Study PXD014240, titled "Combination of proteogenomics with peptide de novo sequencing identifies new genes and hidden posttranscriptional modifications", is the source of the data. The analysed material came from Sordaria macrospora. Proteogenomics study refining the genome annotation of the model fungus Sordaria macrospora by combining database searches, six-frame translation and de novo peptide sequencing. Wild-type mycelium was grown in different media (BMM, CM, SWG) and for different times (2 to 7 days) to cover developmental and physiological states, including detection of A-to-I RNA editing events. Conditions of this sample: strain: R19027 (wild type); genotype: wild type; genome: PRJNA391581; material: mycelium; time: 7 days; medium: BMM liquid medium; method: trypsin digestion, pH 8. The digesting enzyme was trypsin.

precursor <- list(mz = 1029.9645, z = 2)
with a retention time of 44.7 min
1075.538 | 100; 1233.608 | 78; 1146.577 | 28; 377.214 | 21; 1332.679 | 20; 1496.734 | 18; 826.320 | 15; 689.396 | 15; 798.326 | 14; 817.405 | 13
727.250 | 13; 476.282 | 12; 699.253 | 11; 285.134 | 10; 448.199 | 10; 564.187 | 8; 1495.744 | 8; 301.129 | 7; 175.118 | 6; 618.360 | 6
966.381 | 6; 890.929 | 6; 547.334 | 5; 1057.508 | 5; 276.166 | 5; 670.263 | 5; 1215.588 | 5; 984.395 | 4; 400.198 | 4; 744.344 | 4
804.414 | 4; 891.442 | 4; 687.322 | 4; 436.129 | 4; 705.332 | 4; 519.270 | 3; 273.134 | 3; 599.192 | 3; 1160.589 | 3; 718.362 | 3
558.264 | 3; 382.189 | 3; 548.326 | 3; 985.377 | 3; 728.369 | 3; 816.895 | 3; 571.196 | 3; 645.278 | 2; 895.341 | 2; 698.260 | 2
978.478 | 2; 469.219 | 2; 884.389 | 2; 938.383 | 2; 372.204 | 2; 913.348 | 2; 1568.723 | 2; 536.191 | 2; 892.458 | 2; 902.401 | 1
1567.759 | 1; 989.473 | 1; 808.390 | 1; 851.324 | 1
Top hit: AGC[Trioxidation]FHYVSAPSSDAAAVTTR
Estimated probability: 85%
Modified residues: trioxidation on C3
Formula: C86H131N25O32S
Share of listed intensity explained: 80%
Cleavages seen: 15 of 19
Protein: Aspartate aminotransferase (SMACR_01203, A0A8S8ZXZ0)
Residues: 332-351
Taxon: Sordaria macrospora
Matched peaks: y1+ at 175.118 | HY-CO internal at 273.134 | y2+ at 276.166 | FH internal at 285.134 | HY internal at 301.129 | y3+ at 377.214 | HYV internal at 400.198 | C[Trioxidation]FH internal at 436.129 | FHY internal at 448.199 | y4+ at 476.282 | a5+ at 536.191 | b5+ at 564.187 | C[Trioxidation]FHY internal at 599.192 | y6+ at 618.360 | y7+ at 689.396 | a6+ at 699.253 | b6+ at 727.250 | a7+ at 798.326 | y8+ at 804.414 | y16-NH3++ at 808.390 | y16++ at 816.895 | b7+ at 826.320 | y9+ at 891.442 | b8-H2O+ at 895.341 | b8+ at 913.348 | b9-H2O+ at 966.381 | y10+ at 978.478 | b9+ at 984.395 | y11+ at 1075.538 | y12+ at 1146.577 | y13-H2O+ at 1215.588 | y13+ at 1233.608 | y14+ at 1332.679 | y15+ at 1495.744